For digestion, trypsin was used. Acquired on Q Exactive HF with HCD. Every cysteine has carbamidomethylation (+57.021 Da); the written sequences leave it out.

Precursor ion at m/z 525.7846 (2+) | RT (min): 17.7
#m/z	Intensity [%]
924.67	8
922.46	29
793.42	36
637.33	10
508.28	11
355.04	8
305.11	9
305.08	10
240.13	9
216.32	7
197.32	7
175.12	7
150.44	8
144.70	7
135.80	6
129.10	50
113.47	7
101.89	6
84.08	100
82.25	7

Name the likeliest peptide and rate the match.
KEGVEGYIR [0.99]

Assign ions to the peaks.
y1 175.12, y4 508.28, y5 637.33, y7 793.42, y8 922.46, b2-H2O 240.13, immonium K-NH3 84.08

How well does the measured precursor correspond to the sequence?
Against the calculated m/z of 525.7826, the error is +3.9 ppm.

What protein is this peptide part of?
Glutamate synthase [NADH] (SMACR_02431, A0A8S8ZNE8), residues 653 to 661.

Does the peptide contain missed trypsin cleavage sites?
missed=1; after K1.